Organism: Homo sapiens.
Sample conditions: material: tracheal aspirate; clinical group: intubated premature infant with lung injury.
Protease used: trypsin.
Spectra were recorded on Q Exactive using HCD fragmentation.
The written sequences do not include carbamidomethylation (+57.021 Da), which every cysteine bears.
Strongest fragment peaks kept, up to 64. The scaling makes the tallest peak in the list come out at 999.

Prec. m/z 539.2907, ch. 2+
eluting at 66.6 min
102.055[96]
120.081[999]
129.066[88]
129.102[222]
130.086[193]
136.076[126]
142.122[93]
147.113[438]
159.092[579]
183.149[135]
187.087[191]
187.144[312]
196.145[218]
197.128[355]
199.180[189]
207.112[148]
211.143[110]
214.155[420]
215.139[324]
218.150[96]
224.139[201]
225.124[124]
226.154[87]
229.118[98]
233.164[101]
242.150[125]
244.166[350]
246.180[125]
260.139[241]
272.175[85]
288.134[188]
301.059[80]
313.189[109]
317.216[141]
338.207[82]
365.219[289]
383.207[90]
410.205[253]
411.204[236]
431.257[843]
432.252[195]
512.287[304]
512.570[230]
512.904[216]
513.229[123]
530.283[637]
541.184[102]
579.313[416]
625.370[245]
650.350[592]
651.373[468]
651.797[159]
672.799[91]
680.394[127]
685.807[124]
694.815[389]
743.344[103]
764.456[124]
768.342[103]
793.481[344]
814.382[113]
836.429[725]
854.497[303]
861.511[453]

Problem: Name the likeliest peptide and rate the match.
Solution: {"QLWAFDAVK": "99%"}

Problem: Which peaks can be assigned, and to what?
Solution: 120.081 Imm-F | 836.429 y7 | 530.283 parent-H2O(2+) | 650.350 y6 | 159.092 Imm-W | 147.113 y1 | 214.155 a2 | 579.313 y5 | 410.205 y7-NH3(2+) | 411.204 b3-NH3 | 129.102 y1-H2O | 224.139 b2-H2O | 130.086 y1-NH3 | 317.216 y3 | 242.150 b2 | 246.180 y2 | 225.124 b2-NH3 | 814.382 b7-H2O | 743.344 b6-H2O

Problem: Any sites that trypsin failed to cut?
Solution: It has none.

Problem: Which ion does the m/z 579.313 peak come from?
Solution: The m/z 579.313 peak is y5, meaning the last 5 residues (FDAVK), charge 1+.

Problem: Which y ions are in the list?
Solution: y1, y2, y3, y5, y6 and y7.

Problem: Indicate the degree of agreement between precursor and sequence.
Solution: The computed m/z is 539.2900; the error is therefore +1.3 ppm.